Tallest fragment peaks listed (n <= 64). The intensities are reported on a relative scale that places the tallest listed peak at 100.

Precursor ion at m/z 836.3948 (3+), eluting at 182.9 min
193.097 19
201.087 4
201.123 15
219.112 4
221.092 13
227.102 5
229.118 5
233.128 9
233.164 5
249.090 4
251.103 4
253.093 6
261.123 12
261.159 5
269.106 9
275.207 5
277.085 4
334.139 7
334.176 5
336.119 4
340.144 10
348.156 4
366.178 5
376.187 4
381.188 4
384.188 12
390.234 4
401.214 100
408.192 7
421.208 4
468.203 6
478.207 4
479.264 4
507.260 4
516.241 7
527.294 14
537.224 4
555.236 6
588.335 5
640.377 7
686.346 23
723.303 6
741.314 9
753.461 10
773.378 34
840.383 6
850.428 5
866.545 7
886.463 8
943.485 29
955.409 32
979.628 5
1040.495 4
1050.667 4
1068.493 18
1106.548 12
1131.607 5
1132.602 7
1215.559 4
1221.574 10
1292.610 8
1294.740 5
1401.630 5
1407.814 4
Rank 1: MHAQSWVDLFADYGLSGLDPER, near certain
Elemental formula: C112H163N29O35S
Monoisotopic mass: 2506.1587 Da
Explained intensity: 68%
Bond coverage: 17 of 21
From protein: Hydrolase, haloacid dehalogenase-like family (CT0014, Q8KGF4)
Residues: 26-47
Organism: Chlorobaculum tepidum
Fragment assignments: 401.21 (y3) | 773.38 (y7) | 955.41 (b8) | 943.49 (y9) | 686.35 (y6) | 1068.49 (b9) | 201.12 (internal LS) | 1106.55 (y10) | 384.19 (y3-NH3) | 340.14 (b3) | 1221.57 (y11) | 269.11 (b2) | 741.31 (b6) | 886.46 (y8) | 1292.61 (y12) | 334.14 (internal FAD) | 516.24 (y4) | 840.38 (b7) | 468.20 (b4) | 723.30 (b6-H2O) | 555.24 (b5) | 233.16 (internal LF-CO) | 261.16 (internal LF) | 1401.63 (b12) | 227.10 (internal PE) | 229.12 (internal DL) | 1215.56 (b10) | 537.22 (b5-H2O) | 478.21 (b8++) | 1040.50 (a9) | 219.11 (internal FA) | 376.19 (internal DLF) | 336.12 (internal DYG)
Probably mixed in: GYLSPYFVTNSETM[+15.9949]EAELDEALILIHDKK [z=4] - 221.09 (b2) | 275.21 (y2) | 334.18 (b3) | 390.23 (y3) | 421.21 (b4) | 527.29 (y4) | 640.38 (y5) | 753.46 (y6) | 866.55 (y7) | 979.63 (y8) | 1050.67 (y9) | 1294.74 (y11) | 1407.81 (y12)

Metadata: Biological source: Chlorobaculum tepidum TLS. Sample details: material: whole cell lysate; time: 20 hours post incubation. Proteins were digested with trypsin. Ions fragmented via HCD.